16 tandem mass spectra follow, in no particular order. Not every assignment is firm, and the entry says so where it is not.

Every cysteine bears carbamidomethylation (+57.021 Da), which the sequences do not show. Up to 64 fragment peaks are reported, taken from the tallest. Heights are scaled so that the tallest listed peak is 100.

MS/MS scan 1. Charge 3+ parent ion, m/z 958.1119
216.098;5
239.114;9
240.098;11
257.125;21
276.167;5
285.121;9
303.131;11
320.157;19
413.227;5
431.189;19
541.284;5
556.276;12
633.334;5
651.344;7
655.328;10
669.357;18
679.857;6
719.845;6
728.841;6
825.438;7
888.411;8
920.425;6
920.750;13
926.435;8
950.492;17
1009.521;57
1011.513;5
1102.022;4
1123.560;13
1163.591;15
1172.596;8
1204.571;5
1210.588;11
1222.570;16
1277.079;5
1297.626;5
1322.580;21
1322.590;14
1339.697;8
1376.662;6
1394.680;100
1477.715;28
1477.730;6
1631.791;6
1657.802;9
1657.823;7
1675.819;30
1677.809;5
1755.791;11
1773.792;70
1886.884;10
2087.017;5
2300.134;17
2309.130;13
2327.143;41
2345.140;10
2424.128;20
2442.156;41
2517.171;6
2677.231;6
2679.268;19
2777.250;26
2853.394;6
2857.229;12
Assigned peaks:
276.17: y2 +TR
413.23: y3 +H
541.28: y4 +Q
655.33: y5 +N
825.44: y7 +GL
1009.52: y9 +PS
1123.56: y10 +N
1210.59: y11 +S
1394.68: y13 +PS
1773.79: y16 +PTT[Phospho]
1886.88: y17 +L
1102.02: y20^2 +STQ
2442.16: y23 +PAA
303.13: b3 +SSQ
431.19: b4 +Q
1297.63: b13
1376.66: y13-H2O
1477.72: y14-H3PO4
1675.82: y16-H3PO4
1755.79: y16-H2O
2424.13: y23-H2O
1172.60: y23-H3PO4^2
1277.08: y24-NH3^2
285.12: b3-H2O
1477.73: b15-H3PO4
216.10: internal-SQ
239.11: internal-HT
257.13: internal-QQ
556.28: internal-PAASTQ
Candidate: SSQQPAASTQLPTT[Phospho]PSSNPSGLNQHTR, probability 0.98

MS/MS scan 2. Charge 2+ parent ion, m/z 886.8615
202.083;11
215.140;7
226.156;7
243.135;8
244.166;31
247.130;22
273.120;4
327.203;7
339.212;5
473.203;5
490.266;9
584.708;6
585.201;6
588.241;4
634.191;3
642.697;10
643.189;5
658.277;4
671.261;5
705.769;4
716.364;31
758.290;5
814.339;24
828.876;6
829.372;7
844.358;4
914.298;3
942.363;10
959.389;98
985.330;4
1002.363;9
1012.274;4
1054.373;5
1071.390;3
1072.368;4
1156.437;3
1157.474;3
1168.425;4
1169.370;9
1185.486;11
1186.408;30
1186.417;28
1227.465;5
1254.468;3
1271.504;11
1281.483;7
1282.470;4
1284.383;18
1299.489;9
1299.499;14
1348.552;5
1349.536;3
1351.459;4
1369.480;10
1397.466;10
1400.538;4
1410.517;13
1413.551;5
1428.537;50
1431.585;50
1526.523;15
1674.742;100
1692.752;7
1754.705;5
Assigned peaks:
244.17: y2 +PK
588.24: y4 +YT[Phospho]
814.34: y6 +PE
658.28: b5
844.36: b6 +W
959.39: b7 +D
1185.49: b9 +PE
1348.55: b10 +Y
226.16: y2-H2O
327.20: y3-H3PO4
490.27: y4-H3PO4
716.36: y6-H3PO4
1227.47: y9-NH3
942.36: b7-NH3
1431.59: b11-H3PO4
Candidate: NREEEWDPEYT[Phospho]PK, probability 0.99

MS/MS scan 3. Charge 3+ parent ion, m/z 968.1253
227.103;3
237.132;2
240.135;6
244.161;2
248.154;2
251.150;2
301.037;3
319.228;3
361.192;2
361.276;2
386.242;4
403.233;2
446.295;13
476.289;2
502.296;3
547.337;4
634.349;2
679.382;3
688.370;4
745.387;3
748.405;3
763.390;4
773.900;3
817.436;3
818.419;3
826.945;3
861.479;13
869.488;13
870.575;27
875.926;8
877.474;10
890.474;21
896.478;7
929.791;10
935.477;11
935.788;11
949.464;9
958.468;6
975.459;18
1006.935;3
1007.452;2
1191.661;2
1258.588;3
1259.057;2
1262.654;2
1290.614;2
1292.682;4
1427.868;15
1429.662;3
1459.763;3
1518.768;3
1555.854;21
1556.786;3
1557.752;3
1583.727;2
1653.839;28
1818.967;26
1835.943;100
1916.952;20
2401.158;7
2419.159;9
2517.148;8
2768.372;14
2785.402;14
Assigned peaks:
890.47: y8
2517.15: y23
1259.06: y23^2
386.24: b3 +KEK
1262.65: b11
688.37: b12^2 +L
745.39: b13^2 +N
773.90: b14^2 +G
1006.94: b18^2
1258.59: y12-H3PO4
1429.66: y14-H3PO4
2419.16: y23-H3PO4
240.14: b2-H2O
935.48: precursor-H3PO4^3
Candidate: KEKPELSEPSHLNGPSS[Phospho]DPEAAFLSR, probability 0.40 or KEKPELSEPSHLNGPS[Phospho]SDPEAAFLSR, probability 0.15 or another sequence or form, probability 0.45
The fragments leave the site open.

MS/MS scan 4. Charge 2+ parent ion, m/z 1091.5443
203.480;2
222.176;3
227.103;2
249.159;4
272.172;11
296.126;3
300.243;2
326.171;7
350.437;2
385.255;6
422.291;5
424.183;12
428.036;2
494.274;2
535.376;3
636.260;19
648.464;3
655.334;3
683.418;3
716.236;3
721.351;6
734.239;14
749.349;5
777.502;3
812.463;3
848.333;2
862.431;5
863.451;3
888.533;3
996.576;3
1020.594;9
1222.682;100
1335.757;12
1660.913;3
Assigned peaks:
272.17: y2 +PR
385.26: y3 +L
683.42: y6 +AQV
812.46: y7 +E
996.58: y9 +AL
1222.68: y11 +PE
1335.76: y12 +L
1660.91: y15 +PDL
734.24: b6
424.18: b4-H3PO4
636.26: b6-H3PO4
716.24: b6-H2O
749.35: b7-H3PO4
862.43: b8-H3PO4
227.10: internal-PE
326.17: internal-PDL
Candidate: [Gln->pyro-Glu]-QTQT[Phospho]PDLLPEALEAQVLPR, probability 0.85 or [Gln->pyro-Glu]-QT[Phospho]QTPDLLPEALEAQVLPR, probability 0.10
The fragments leave the site open.

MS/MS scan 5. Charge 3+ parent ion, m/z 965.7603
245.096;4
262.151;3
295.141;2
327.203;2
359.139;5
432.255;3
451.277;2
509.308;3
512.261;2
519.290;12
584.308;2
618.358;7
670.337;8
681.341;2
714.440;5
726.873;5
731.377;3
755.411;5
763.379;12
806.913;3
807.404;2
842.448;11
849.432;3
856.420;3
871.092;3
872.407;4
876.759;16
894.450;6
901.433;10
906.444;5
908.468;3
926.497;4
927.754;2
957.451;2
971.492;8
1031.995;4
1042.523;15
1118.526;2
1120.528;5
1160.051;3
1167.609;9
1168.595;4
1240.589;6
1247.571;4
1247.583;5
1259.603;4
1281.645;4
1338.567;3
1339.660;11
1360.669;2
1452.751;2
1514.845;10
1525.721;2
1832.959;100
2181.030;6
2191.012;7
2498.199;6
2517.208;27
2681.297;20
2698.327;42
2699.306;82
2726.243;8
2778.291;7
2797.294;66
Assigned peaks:
262.15: y2 +SR
432.26: y4 +GI
519.29: y5 +S
618.36: y6 +V
755.41: y7 +H
842.45: y8 +S
971.49: y9 +E
1042.52: y10 +A
1338.57: y12 +S[Phospho]E
1240.59: y12-H3PO4
1339.66: y13-H3PO4
670.34: y13-H3PO4^2
1452.75: y14-H3PO4
726.87: y14-H3PO4^2
906.44: y17-H3PO4^2
2191.01: y20-H3PO4
1160.05: y21-H3PO4^2
2517.21: y23-H3PO4
509.31: b5-H3PO4
295.14: b5-H2O^2
1118.53: b10-H3PO4
1247.58: b11-H3PO4
1360.67: b12-H3PO4
327.20: internal-PTK
Candidate: VT[Phospho]PTKESYTEEIVS[Phospho]EAESHVSGISR, probability 0.95

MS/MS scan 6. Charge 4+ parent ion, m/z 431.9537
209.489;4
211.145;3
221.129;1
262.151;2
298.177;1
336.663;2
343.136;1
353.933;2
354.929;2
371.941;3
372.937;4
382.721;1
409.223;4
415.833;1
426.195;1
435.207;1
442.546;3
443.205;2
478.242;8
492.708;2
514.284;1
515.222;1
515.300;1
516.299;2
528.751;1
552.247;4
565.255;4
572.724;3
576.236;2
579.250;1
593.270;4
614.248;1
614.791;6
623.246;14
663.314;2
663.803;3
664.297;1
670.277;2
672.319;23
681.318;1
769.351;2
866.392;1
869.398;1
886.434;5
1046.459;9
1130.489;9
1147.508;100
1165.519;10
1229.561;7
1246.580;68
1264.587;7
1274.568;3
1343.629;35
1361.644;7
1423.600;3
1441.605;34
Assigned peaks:
262.15: y2 +SR
409.22: y3 +F
492.71: y7^2
572.72: y8^2 +C
623.25: y9^2 +T
415.83: y9^3
1441.61: y11 +PV
478.24: y4-H3PO4
593.27: y5-H3PO4
886.43: y7-H3PO4
1046.46: y8-H3PO4
1147.51: y9-H3PO4
1246.58: y10-H3PO4
1343.63: y11-H3PO4
1423.60: y11-H2O
672.32: y11-H3PO4^2
211.15: internal-LP
298.18: internal-PVT
Candidate: AVLPVTCHRDS[Phospho]FSR, probability 0.98

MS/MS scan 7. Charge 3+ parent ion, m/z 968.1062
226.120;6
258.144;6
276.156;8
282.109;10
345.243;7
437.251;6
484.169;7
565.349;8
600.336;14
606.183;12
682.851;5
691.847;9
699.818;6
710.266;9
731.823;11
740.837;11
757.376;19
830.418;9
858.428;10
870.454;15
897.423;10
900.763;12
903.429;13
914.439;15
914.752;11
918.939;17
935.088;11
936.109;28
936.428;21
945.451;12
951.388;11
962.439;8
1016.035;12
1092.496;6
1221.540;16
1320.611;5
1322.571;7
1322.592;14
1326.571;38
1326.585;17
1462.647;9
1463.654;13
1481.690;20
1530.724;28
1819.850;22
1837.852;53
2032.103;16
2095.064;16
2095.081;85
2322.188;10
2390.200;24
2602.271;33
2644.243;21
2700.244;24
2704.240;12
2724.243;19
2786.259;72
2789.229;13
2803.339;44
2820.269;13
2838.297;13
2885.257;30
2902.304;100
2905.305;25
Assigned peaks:
276.16: y2 +EK
600.34: y5 +PQV
830.42: y7 +ET
945.45: y8 +D
1092.50: y9 +M[Oxidation]
1221.54: y10 +E
1320.61: y11 +V
1530.72: y13 +PL
2095.08: y18
2700.24: y23
258.14: y2-H2O
2390.20: y21-H3PO4
2602.27: y23-H3PO4
282.11: b3-H2O
484.17: b5-H3PO4
710.27: b7-H3PO4
962.44: precursor-NH3^3
2902.30: precursor
437.25: internal-PPNK
565.35: internal-PPNKK
606.18: internal-PDS[Phospho]PE
Candidate: DSPDS[Phospho]PEPPNKKPLVEM[Oxidation]DETPQVEK, probability 0.60 or DS[Phospho]PDSPEPPNKKPLVEM[Oxidation]DETPQVEK, probability 0.35
The fragments leave the site open.

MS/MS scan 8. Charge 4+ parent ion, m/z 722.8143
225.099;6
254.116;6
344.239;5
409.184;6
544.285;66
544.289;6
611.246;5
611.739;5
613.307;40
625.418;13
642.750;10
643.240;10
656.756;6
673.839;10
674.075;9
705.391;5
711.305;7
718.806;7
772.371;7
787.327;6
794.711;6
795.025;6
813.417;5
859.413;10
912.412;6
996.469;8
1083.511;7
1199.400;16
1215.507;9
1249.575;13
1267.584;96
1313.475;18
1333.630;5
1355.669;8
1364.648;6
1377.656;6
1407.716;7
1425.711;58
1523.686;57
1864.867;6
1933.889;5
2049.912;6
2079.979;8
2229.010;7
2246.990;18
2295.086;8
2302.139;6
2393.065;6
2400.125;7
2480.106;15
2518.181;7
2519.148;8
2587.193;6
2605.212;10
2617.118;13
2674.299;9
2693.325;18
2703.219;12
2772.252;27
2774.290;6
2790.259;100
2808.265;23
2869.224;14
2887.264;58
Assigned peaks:
544.29: y6
1523.69: y16
2400.13: y24
613.31: y7-H3PO4
1425.71: y16-H3PO4
2295.09: y23-H2O
2302.14: y24-H3PO4
2519.15: y25-H2O
2703.22: y27-H2O
254.12: b3-H3PO4
1267.58: b12-H3PO4
1364.65: b13-H3PO4
1864.87: b19-H3PO4
2079.98: b21-H3PO4
2246.99: b22-H3PO4
225.10: internal-SH
409.18: internal-PSHS
Candidate: S[Phospho]PSHSSSNRPFTPPTSTGGSKS[Phospho]PGSAGR, probability 0.20 or SPSHSSSNRPFT[Phospho]PPTSTGGSKS[Phospho]PGSAGR, probability 0.15 or SPSHS[Phospho]SSNRPFTPPTSTGGSKS[Phospho]PGSAGR, probability 0.15 or SPSHSS[Phospho]SNRPFTPPTSTGGSKS[Phospho]PGSAGR, probability 0.15 or another sequence or form, probability 0.35
The fragments leave the site open.

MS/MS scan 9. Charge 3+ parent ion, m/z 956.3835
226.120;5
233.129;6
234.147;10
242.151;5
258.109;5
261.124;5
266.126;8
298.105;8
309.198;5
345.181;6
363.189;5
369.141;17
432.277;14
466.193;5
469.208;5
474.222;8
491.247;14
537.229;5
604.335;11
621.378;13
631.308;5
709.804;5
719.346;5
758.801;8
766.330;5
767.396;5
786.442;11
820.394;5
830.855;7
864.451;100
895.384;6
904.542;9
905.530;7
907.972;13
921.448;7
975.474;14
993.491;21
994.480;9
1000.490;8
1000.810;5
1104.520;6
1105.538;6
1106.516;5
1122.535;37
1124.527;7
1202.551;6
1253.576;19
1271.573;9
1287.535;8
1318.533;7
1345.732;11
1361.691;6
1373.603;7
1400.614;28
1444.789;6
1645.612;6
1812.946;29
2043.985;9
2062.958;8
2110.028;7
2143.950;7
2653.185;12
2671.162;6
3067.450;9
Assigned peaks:
234.15: y2 +SK
363.19: y3 +E
491.25: y4 +Q
604.34: y5 +L
767.40: y6 +Y
864.45: y7 +P
993.49: y8 +E
1122.54: y9 +E
1253.58: y10 +M
719.35: b6
820.39: b7 +T
921.45: b8 +T
1318.53: b11 +T[Phospho]TD
345.18: y3-H2O
474.22: y4-NH3
975.47: y8-H2O
1104.52: y9-H2O
1105.54: b10-H3PO4
758.80: b13-H3PO4^2
226.12: internal-PQ
233.13: internal-PY-CO
242.15: internal-LQ
258.11: internal-QE
261.12: internal-PY
469.21: internal-PQQD
631.31: internal-PYLQE
Candidate: LPQQDHTTT[Phospho]TDS[Phospho]EMEEPYLQESK, probability 0.55 or LPQQDHTTTT[Phospho]DS[Phospho]EMEEPYLQESK, probability 0.35
The fragments leave the site open.

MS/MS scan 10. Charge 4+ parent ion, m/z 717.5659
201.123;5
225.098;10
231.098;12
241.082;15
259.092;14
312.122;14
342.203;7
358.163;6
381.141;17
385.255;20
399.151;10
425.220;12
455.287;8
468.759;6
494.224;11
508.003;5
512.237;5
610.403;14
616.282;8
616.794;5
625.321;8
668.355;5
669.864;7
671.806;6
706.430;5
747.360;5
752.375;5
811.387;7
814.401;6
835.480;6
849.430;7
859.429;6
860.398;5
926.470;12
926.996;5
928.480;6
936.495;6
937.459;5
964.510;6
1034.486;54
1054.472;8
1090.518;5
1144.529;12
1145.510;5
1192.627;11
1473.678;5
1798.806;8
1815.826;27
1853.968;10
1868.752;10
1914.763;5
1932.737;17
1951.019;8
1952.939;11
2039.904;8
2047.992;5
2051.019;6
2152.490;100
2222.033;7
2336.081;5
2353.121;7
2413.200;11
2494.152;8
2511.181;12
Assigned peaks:
385.26: y3 +PIR
610.40: y5 +PK
1034.49: y8 +PCS[Phospho]
259.09: b2 +EE
936.50: y8-H3PO4
468.76: y8-H3PO4^2
1144.53: y9-H2O
1145.51: y9-NH3
616.28: y10-H3PO4^2
1473.68: y12-H3PO4
1815.83: y16-H3PO4
2039.90: y18-H3PO4
2353.12: y21-H3PO4
2511.18: y23-H3PO4
241.08: b2-H2O
312.12: b3-H2O
399.15: b4-H2O
512.24: b5-H2O
625.32: b6-H2O
1090.52: b11-H2O
231.10: a2
Candidate: EEASLLSHSPGTSNQS[Phospho]QPCS[Phospho]PKPIR, probability 0.60 or EEASLLSHS[Phospho]PGTSNQSQPCS[Phospho]PKPIR, probability 0.10 or EEASLLSHSPGTS[Phospho]NQSQPCS[Phospho]PKPIR, probability 0.05 or another sequence or form, probability 0.25
The fragments leave the site open.

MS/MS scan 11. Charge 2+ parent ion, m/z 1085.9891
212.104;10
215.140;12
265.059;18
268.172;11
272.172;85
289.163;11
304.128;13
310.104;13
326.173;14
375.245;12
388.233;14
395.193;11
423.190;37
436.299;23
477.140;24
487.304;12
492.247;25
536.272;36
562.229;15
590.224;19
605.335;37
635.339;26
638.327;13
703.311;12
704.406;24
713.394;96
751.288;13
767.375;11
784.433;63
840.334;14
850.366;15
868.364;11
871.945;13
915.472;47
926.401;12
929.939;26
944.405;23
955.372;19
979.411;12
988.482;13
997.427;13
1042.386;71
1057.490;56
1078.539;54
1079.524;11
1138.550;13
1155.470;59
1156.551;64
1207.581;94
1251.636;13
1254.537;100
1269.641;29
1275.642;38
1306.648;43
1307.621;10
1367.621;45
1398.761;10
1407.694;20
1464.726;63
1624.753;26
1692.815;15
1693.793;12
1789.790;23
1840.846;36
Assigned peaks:
272.17: y2 +PR
840.33: y7
1042.39: y9 +SD
1155.47: y10 +L
1254.54: y11 +V
1367.62: y12 +I
215.14: b2 +LT
944.41: y9-H3PO4
1057.49: y10-H3PO4
1156.55: y11-H3PO4
1269.64: y12-H3PO4
929.94: y17-H3PO4^2
326.17: internal-PDI
477.14: internal-PS[Phospho]PD
590.22: internal-PS[Phospho]PDI
703.31: internal-PS[Phospho]PDII
Candidate: LTPS[Phospho]PDIIVLSDNEASS[Phospho]PR, probability 0.80 or LTPS[Phospho]PDIIVLSDNEAS[Phospho]SPR, probability 0.05 or another sequence or form, probability 0.15
The fragments leave the site open.

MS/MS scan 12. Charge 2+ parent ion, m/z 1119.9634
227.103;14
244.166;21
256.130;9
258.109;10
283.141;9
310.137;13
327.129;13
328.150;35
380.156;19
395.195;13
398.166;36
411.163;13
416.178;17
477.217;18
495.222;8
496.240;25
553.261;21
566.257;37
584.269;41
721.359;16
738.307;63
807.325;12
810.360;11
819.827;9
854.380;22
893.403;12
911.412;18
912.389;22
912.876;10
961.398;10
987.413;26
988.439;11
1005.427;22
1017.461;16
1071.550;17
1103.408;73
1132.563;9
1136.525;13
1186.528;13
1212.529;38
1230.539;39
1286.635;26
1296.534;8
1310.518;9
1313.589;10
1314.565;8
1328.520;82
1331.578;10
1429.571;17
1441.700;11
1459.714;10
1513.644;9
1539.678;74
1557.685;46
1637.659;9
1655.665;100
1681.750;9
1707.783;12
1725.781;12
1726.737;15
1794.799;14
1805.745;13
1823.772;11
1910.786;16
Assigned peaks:
244.17: y2 +PK
411.16: y3 +S[Phospho]
738.31: y6 +PET
1103.41: y9 +PTS[Phospho]
1328.52: y11 +PQ
1429.57: y12 +T
1655.67: y14 +PE
912.39: y16^2 +PA
1910.79: y17 +S
258.11: b3 +EGA
416.18: b5 +AS
584.27: b7 +PA
810.36: b9 +PE
911.41: b10 +T
1136.53: b12 +PQ
807.33: y7-H3PO4
1005.43: y9-H3PO4
1230.54: y11-H3PO4
1310.52: y11-H2O
1557.69: y14-H3PO4
1637.66: y14-H2O
819.83: y14-NH3^2
1725.78: y16-H3PO4
1805.75: y16-H2O
398.17: b5-H2O
495.22: b6-H2O
566.26: b7-H2O
893.40: b10-H2O
227.10: internal-PE
256.13: internal-ASP
328.15: internal-PET
395.20: internal-PAPE
496.24: internal-PAPET
553.26: internal-PETPQ
Candidate: EGAASPAPETPQPTS[Phospho]PETS[Phospho]PK, probability 0.95

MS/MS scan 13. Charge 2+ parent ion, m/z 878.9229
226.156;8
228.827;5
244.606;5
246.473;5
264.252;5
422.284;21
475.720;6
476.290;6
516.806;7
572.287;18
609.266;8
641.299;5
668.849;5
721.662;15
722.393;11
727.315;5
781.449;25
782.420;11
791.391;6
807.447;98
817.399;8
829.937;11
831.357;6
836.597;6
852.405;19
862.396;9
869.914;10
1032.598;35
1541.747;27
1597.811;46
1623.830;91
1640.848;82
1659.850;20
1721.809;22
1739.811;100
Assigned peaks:
476.29: y4
807.45: y7 +PPH
1032.60: y9 +PK
516.81: y9^2
1541.75: y14
722.39: y14-H3PO4^2
852.41: b9-H3PO4
829.94: precursor-H3PO4^2
869.91: precursor-H2O^2
Candidate: QSPGSTS[Phospho]PKPPHTLSR, probability 0.70 or QSPGS[Phospho]TSPKPPHTLSR, probability 0.10 or QSPGST[Phospho]SPKPPHTLSR, probability 0.05
The fragments leave the site open.

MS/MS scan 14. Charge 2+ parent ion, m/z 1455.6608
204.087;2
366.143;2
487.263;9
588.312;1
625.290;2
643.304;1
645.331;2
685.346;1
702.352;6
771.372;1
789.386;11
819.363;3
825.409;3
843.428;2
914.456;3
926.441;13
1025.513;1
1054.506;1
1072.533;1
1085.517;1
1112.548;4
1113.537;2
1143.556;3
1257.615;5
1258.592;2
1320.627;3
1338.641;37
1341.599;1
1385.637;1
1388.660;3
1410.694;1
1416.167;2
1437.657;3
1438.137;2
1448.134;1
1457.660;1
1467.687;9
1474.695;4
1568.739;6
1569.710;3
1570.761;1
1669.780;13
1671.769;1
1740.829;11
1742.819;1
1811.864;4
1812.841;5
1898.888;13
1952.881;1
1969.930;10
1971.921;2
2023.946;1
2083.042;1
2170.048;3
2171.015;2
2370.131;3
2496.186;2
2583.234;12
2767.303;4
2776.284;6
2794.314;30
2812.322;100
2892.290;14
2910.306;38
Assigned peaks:
487.26: y4
588.31: y5 +T
645.33: y6 +G
702.35: y7 +G
789.39: y8 +S
926.44: y9 +H
1025.51: y10 +V
1112.55: y11 +S
1338.64: y13 +PE
1467.69: y14 +E
1568.74: y15 +T
1669.78: y16 +T
1740.83: y17 +A
1811.86: y18 +A
1898.89: y19 +S
1969.93: y20 +A
2083.04: y21 +L
2170.05: y22 +S
1085.52: y22^2
2370.13: y24 +SL
1257.62: y26^2 +GS
771.37: y8-H2O
1320.63: y13-H2O
1952.88: y20-NH3
2496.19: y26-H2O
2583.23: y27-H3PO4
643.30: b7-H3PO4
843.43: b9-H3PO4
914.46: b10-H3PO4
1072.53: b12-H3PO4
1143.56: b13-H3PO4
1474.70: b16-H3PO4
2023.95: b21-H3PO4
2910.31: precursor
Candidate: TQS[Phospho]GSSLSLASAATTEPESVHSGGTPSQR, probability 0.45 or T[Phospho]QSGSSLSLASAATTEPESVHSGGTPSQR, probability 0.45 or TQSGS[Phospho]SLSLASAATTEPESVHSGGTPSQR, probability 0.05
The fragments leave the site open.

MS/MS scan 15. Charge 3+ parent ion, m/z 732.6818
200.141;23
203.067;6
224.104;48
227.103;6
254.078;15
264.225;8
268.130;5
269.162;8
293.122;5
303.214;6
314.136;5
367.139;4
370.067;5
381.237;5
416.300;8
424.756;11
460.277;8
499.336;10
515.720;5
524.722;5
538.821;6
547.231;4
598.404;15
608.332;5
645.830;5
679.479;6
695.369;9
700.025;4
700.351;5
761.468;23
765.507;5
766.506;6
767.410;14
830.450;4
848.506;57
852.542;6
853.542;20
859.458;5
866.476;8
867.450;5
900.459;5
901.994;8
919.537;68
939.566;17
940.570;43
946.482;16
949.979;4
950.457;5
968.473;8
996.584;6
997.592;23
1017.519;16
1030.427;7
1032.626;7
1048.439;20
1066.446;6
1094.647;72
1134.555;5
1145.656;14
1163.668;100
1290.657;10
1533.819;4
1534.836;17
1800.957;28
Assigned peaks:
303.21: y2 +RK
416.30: y3 +L
859.46: y6 +YVT[Phospho]
946.48: y7 +S
1017.52: y8 +A
200.14: b2 +AK
367.14: b3 +S[Phospho]
1066.45: b10
499.34: y4-H3PO4
598.40: y5-H3PO4
761.47: y6-H3PO4
381.24: y6-H3PO4^2
848.51: y7-H3PO4
424.76: y7-H3PO4^2
919.54: y8-H3PO4
460.28: y8-H3PO4^2
1032.63: y9-H3PO4
866.48: y16-H3PO4^2
949.98: y17-H3PO4^2
269.16: b3-H3PO4
547.23: b5-H2O
968.47: b10-H3PO4
1048.44: b10-H2O
524.72: b10-H2O^2
700.03: precursor-H3PO4^3
227.10: internal-PE
314.14: internal-PES
Candidate: AKS[Phospho]PTPESSTIASYVT[Phospho]LRK, probability 0.98

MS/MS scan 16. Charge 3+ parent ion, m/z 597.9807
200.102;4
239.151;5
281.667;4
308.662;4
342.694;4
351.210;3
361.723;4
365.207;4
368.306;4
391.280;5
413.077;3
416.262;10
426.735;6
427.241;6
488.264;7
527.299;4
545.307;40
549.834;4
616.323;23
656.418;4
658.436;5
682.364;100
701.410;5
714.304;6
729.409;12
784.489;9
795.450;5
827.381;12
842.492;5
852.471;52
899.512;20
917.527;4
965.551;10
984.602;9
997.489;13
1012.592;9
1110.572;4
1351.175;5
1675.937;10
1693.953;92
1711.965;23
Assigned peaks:
416.26: y3 +QLR
545.31: y4 +E
682.36: y5 +H
795.45: y6 +L
852.47: y7 +G
426.74: y7^2
965.55: y8 +L
714.30: b5
827.38: b6 +L
997.49: b8 +LG
1110.57: b9 +L
527.30: y4-H2O
239.15: b2-NH3
488.26: b4-H3PO4
616.32: b5-H3PO4
308.66: b5-H3PO4^2
729.41: b6-H3PO4
365.21: b6-H3PO4^2
842.49: b7-H3PO4
899.51: b8-H3PO4
1012.59: b9-H3PO4
427.24: y7^2 M+1
Candidate: VRYS[Phospho]QLLGLHEQLR, probability 0.99

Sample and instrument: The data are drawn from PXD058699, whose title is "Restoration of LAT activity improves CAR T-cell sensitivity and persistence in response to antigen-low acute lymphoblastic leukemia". The analysed material came from Homo sapiens. The peptides come from proteins digested with trypsin. Instrument: Q Exactive HF-X. Charge deconvolution was applied to those fragments whose charge was readable.